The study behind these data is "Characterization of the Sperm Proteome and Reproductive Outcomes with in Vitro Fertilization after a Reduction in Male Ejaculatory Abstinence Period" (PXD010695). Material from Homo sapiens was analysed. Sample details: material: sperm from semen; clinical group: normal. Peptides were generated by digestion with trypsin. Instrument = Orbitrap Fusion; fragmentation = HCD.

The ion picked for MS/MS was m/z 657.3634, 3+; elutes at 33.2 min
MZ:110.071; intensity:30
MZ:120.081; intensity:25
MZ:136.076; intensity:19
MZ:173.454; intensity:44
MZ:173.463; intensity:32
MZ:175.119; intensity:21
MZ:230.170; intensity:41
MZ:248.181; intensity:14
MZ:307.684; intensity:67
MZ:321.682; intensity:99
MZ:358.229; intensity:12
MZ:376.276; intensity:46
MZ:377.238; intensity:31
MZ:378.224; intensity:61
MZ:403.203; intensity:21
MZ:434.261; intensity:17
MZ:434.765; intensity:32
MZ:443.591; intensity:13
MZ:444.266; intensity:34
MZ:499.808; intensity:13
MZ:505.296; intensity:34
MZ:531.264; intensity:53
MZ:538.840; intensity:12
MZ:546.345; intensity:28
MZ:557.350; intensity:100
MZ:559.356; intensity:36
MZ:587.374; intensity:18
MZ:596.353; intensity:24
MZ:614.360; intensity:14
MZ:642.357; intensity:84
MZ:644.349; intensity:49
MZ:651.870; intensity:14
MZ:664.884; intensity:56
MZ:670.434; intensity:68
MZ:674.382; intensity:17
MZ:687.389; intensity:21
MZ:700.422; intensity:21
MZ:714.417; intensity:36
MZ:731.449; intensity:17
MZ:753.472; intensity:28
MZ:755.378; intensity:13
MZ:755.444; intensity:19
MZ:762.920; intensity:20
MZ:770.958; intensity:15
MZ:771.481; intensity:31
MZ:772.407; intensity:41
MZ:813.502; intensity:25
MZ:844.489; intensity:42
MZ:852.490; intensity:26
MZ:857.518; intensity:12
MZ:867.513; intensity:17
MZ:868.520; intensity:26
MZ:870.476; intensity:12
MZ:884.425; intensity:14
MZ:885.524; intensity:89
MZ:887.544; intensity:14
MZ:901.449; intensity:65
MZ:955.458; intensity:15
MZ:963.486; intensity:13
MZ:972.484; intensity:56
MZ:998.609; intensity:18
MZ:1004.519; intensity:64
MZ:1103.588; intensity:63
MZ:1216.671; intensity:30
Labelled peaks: 175.119 = y(1) +R; 403.203 = y(3) +NN; 531.264 = y(4) +Q; 644.349 = y(5) +L; 772.407 = y(6) +Q; 901.449 = y(7) +E; 972.484 = y(8) +A; 444.266 = b(2) +(tmt)-DV; 557.350 = b(3) +I; 670.434 = b(4) +L; 771.481 = b(5) +T; 885.524 = b(6) +N; 998.609 = b(7) +L; 755.378 = y(6)-NH3; 884.425 = y(7)-NH3; 955.458 = y(8)-NH3; 753.472 = b(5)-H2O; 867.513 = b(6)-H2O; 230.170 = tag ion
Sequence: (tmt)-DVILTNLAEQLQNNR
ID confidence: good
Mods: a TMT 6/10/11-plex tag on the N-terminus
Monoisotopic mass: 1969.0795 Da
Precursor mass error: -5.7 ppm
Cleavages seen: 12 of 14
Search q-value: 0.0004
Taxon: Homo sapiens
Precursor neutral mass: 1969.068 Da